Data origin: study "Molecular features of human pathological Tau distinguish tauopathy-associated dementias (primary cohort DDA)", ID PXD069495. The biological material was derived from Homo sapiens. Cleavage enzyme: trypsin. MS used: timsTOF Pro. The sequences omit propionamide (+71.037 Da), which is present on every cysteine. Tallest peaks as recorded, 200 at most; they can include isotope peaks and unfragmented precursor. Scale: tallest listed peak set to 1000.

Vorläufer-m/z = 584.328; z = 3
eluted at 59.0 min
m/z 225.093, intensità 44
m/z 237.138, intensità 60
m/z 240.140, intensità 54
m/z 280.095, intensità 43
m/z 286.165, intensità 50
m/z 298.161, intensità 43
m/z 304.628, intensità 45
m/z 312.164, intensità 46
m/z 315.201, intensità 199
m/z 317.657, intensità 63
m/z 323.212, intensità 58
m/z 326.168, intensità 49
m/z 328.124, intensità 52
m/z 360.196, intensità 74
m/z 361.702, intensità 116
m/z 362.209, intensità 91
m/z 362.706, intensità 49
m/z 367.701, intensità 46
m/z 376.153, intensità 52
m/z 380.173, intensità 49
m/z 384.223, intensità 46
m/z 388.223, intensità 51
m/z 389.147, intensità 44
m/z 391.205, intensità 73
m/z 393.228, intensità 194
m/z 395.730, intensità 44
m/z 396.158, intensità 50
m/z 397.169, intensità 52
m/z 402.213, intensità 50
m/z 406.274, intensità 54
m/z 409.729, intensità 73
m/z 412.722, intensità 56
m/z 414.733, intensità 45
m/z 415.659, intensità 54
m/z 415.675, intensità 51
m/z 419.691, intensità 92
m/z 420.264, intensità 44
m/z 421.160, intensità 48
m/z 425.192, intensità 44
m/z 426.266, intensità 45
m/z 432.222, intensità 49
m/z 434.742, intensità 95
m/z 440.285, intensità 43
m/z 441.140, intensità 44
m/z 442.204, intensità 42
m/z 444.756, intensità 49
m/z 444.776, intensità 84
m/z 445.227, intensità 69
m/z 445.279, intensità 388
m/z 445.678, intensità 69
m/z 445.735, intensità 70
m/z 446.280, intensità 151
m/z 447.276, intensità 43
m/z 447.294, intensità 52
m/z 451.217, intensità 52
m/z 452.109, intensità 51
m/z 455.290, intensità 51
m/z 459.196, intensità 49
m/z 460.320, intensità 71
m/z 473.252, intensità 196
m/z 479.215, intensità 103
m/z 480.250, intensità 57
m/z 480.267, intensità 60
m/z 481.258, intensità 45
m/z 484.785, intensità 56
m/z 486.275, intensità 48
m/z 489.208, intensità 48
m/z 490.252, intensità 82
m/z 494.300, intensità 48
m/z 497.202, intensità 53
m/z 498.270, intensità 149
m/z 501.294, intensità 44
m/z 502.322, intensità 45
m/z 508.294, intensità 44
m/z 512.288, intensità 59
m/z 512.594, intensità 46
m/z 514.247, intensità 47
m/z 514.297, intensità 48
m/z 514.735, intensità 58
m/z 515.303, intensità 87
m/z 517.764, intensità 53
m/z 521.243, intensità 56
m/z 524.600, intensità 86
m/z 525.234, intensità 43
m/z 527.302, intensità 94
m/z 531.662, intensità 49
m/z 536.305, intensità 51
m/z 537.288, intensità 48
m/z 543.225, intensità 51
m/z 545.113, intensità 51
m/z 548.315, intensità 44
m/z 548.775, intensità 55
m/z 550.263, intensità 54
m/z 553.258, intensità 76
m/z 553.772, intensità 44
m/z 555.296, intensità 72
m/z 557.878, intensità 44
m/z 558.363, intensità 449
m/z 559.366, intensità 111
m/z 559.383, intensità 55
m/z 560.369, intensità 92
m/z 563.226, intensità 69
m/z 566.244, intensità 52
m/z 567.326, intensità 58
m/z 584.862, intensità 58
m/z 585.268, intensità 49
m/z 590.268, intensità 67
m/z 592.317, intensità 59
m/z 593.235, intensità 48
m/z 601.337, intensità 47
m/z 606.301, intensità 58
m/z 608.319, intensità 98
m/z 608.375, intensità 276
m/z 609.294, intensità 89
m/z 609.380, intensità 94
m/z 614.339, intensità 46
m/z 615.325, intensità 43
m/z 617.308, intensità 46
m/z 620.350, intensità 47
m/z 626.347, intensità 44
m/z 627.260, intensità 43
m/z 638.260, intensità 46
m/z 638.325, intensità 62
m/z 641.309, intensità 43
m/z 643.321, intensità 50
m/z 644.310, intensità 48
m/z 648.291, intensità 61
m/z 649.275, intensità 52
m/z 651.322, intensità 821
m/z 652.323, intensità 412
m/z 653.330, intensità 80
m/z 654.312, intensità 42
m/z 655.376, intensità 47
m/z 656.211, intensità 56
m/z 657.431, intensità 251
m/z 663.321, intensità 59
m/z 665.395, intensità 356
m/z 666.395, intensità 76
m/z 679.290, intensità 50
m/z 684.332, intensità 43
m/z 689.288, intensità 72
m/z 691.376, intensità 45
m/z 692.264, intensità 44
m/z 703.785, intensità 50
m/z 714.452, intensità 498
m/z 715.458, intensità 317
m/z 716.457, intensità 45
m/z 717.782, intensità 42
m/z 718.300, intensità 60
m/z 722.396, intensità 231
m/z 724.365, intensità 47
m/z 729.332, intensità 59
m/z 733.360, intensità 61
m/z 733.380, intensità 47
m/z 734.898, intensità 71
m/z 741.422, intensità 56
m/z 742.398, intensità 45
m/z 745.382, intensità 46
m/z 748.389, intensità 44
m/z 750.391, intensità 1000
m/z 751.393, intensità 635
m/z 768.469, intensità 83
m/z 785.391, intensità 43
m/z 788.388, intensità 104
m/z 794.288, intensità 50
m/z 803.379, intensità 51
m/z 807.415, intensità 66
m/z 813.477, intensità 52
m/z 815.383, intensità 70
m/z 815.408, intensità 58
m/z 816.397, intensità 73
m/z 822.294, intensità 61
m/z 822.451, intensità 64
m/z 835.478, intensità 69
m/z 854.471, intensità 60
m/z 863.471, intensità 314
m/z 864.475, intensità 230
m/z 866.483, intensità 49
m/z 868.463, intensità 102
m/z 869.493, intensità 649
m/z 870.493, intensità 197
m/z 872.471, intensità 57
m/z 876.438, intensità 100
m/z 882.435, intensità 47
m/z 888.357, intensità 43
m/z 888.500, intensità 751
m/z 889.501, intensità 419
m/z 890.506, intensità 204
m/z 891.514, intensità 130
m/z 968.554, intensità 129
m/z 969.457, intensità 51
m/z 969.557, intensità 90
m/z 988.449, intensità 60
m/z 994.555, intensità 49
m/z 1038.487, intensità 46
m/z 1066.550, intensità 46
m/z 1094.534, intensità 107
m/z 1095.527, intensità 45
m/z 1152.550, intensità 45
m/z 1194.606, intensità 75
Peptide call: VGVHSGNVLCGVIGLQK
Confidence in the match: 99%
Next best: none
Calculated mass: 1749.9560 Da
Cleavages seen: 8 of 16
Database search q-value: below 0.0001
Organism: Homo sapiens
Precursor neutral mass: 1749.962 Da
Order taken from the database: V1-H4, S5-N7, G14-K17
Fragment assignments:
  326.168 b7²⁺
  384.223 int GNVL
  393.228 b4
  444.756 y8²⁺
  445.279 y4
  446.280 y4 iso1
  501.294 y9²⁺
  558.363 y5
  559.366 y5 iso1
  651.322 b7
  652.323 b7 iso1
  653.330 b7 iso2
  657.431 y6
  714.452 y7
  715.458 y7 iso1
  716.457 y7 iso2
  722.396 a8
  733.360 b8-NH3
  750.391 b8
  751.393 b8 iso1
  835.478 a9
  863.471 b9
  864.475 b9 iso1
  888.500 y8
  889.501 y8 iso1
  890.506 y8 iso2
  891.514 y8 iso3
  1066.550 a11
  1094.534 b11
Further peaks fit a co-eluting peptide: SLVGFGPPVPAK, 2+, precursor 584.84. Ions: y3 315.201, y6 608.375, y7 665.395, y9 869.493, y10 968.554